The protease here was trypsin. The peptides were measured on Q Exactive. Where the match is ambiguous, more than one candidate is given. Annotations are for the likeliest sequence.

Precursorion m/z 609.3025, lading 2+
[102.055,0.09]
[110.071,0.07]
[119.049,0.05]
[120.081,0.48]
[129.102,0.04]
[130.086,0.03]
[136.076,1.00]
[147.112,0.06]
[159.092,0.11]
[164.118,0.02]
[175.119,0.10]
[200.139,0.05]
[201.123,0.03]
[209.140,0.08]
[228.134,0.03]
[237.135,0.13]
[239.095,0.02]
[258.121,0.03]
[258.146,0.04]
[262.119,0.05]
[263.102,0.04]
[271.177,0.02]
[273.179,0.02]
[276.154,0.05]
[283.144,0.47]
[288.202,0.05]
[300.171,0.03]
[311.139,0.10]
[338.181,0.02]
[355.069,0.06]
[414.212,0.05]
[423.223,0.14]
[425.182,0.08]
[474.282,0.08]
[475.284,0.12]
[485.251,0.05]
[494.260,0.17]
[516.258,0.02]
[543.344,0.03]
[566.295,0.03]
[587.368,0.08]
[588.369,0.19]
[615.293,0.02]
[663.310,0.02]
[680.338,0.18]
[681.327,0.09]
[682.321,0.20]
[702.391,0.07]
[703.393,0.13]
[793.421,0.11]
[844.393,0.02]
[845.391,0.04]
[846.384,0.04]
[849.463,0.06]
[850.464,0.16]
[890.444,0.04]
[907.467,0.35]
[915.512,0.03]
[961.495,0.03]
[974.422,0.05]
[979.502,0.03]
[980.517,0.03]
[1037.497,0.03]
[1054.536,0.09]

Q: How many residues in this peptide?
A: Its length is 9 residues.

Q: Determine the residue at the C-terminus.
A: It is lysine (K).

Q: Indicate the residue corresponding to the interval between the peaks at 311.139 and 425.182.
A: With a residue mass of 114.043, asparagine (N) matches the gap of 114.043.

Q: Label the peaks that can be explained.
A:
* 147.112 = y1
* 276.154 = y2
* 423.223 = y3
* 494.260 = y4
* 680.338 = y5
* 793.421 = y6
* 907.467 = y7
* 1054.536 = y8
* 311.139 = b2
* 425.182 = b3
* 129.102 = y1-H2O
* 130.086 = y1-NH3
* 258.146 = y2-H2O
* 663.310 = y5-NH3
* 890.444 = y7-NH3
* 283.144 = a2
* 200.139 = int. NL-CO
* 228.134 = int. NL
* 258.121 = int. WA
* 262.119 = int. FN
* 300.171 = int. LW
* 414.212 = int. NLW
* 485.251 = int. NLWA
* 102.055 = E immonium
* 120.081 = F immonium
* 136.076 = Y immonium
* 159.092 = W immonium

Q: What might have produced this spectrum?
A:
1) YFNLWAFEK (prob. 0.99)
Probable co-eluting peptide: HVTIDDYEFDIWIR/3 at m/z 607.97, with y1 175.119, b2 237.135, y2 288.202, b3 338.181, y3 474.282, b5 566.295, y4 587.368, y5 702.391, y6 849.463